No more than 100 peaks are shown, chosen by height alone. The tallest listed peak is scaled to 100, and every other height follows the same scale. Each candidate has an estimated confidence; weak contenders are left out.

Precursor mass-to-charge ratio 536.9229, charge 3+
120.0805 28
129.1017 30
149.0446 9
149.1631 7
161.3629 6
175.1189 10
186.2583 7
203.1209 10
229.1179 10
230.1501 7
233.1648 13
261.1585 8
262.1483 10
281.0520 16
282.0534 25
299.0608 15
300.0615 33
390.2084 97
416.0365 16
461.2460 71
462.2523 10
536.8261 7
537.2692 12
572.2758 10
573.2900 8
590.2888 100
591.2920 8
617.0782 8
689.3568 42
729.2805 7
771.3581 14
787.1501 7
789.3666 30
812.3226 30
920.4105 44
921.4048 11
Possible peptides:
  TKEDVDTMVEAGASR (confidence 99%)
Formula: C64H109N19O27S; Monoisotopic mass: 1607.7461 Da; Matched intensity: 60%; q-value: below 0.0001; Protein match: Deoxyribose-phosphate aldolase (deoC, P39121); Protein's organism: Bacillus subtilis; Observed mass: 1607.747 Da; Stretches of unproven order: T1-K2, E3-V5, D6-T7, G12-A13
Labelled peaks:
| m/z | ion |
|---|---|
| 175.1189 | y1 +R |
| 262.1483 | y2 +S |
| 390.2084 | y4 +GA |
| 461.2460 | y5 +A |
| 590.2888 | y6 +E |
| 689.3568 | y7 +V |
| 230.1501 | b2 +TK |
| 573.2900 | b5 +EDV |
| 789.3666 | b7 +DT |
| 920.4105 | b8 +M |
| 572.2758 | y6-18 |
| 771.3581 | b7-18 |
| 229.1179 | int VE |
| 462.2523 | y5 M+1 |
| 591.2920 | y6 M+1 |

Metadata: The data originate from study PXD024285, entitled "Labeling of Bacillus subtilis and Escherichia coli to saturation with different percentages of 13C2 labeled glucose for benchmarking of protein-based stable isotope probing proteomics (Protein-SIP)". The study covers Escherichia coli and Bacillus subtilis subsp. subtilis 6051-HGW. The sample: strain: ATCC 6051; material: cells; medium: Bacillus minimal medium with glucose; treatment: glucose-2-13C labeling; dose: 0% 13C2 glucose (natural abundance). The digesting enzyme was trypsin. The mass spectrometer used was Q Exactive Plus, with HCD as the fragmentation method.